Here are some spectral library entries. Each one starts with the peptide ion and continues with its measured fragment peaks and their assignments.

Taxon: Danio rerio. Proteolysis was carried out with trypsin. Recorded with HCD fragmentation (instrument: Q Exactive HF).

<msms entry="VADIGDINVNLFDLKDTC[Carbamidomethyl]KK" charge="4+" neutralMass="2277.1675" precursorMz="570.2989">
<mass_to_charge>110.072 120.081 129.103 130.066 130.087 136.076 143.118 147.113 159.092 169.097 171.113 175.120 183.113 185.165 186.125 200.140 201.124 212.747 212.772 214.120 228.135 229.118 235.108 263.103 286.140 371.230 399.225 401.169 446.752 472.206 505.263 518.316 536.286 572.275 577.800 634.341 647.391 651.311 682.849 684.363 691.354 696.846 740.893 741.396 746.398 779.405 781.394 782.408 789.410 789.896 797.918 798.411 799.403 846.433 877.423 892.493 911.467 927.516 931.973 940.486 992.453 1007.517 1154.591 1381.712</mass_to_charge>
<abundance>8 86 37 14 16 8 35 27 74 8 33 8 9 13 14 16 68 8 17 15 23 21 25 19 42 15 10 9 16 8 36 33 14 8 29 26 9 18 11 10 100 10 21 28 9 17 12 8 12 9 24 41 9 9 40 14 8 14 11 18 20 17 21 8</abundance>
<ion>"" "imm F" "y1-H2O" "" "y1-NH3" "" "a2" "y1" "" "" "b2" "" "" "" "internal-NV-CO" "internal-IN-CO" "internal-DI-CO" "" "" "internal-NV" "internal-IN" "internal-DI" "internal-FD-CO" "internal-FD" "b3" "a4" "b4" "internal-DIGD" "y7²⁺" "" "" "" "y4" "" "y9²⁺" "y10²⁺" "" "y5" "y11-NH3²⁺" "b7" "y11²⁺" "" "y12²⁺" "y12²⁺ iso1" "" "y6" "" "" "y13-NH3²⁺" "" "y13²⁺" "b8" "" "" "" "y7" "" "" "y16-NH3²⁺" "y16²⁺" "" "y8" "y9" "y11"</ion>
</msms>
Match probability: 99%